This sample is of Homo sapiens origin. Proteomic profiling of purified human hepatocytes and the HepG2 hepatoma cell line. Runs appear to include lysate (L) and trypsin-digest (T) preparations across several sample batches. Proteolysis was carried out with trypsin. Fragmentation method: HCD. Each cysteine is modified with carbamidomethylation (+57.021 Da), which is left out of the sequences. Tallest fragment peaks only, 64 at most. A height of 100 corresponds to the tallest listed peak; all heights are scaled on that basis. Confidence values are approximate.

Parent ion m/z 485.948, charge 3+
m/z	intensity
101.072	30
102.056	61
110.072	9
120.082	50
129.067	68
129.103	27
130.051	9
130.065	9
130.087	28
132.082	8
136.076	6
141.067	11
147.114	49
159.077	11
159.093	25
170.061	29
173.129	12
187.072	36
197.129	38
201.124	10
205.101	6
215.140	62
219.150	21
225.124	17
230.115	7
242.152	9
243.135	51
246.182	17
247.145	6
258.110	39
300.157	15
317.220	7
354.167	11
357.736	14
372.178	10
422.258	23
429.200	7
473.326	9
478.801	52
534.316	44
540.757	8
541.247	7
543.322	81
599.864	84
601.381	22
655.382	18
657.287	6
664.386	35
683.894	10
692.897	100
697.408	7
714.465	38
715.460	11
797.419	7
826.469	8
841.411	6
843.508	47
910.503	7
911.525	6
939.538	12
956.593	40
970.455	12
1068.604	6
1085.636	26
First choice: AGEIELELQRGIK
Probability correct: 0.99
Modified residues: none | Chemical formula: C63H110N18O21 | Monoisotopic mass: 1454.8093 Da | Intensity explained: 77% | Bond coverage: 11 of 12 | Species: Homo sapiens | Measured neutral mass: 1454.822 Da
Peak assignments: 101.072 (a2), 102.056 (immonium E), 129.067 (b2), 129.103 (y1-18), 130.087 (y1-17), 147.114 (y1), 159.077 (internal GE-28), 187.072 (internal GE), 215.140 (internal EI-28), 225.124 (internal EI-18), 230.115 (a3), 242.152 (internal LQ), 243.135 (internal EI), 258.110 (b3), 300.157 (internal GEI), 317.220 (y3), 354.167 (internal EIE-18), 357.736 (y6^2), 372.178 (internal EIE), 422.258 (y7^2), 429.200 (internal GEIE), 473.326 (y4), 478.801 (y8^2), 534.316 (y9-18^2), 543.322 (y9^2), 599.864 (y10^2), 601.381 (y5), 655.382 (y11-18^2), 664.386 (y11^2), 683.894 (y12-18^2), 692.897 (y12^2), 714.465 (y6), 843.508 (y7), 956.593 (y8), 1068.604 (y9-17), 1085.636 (y9)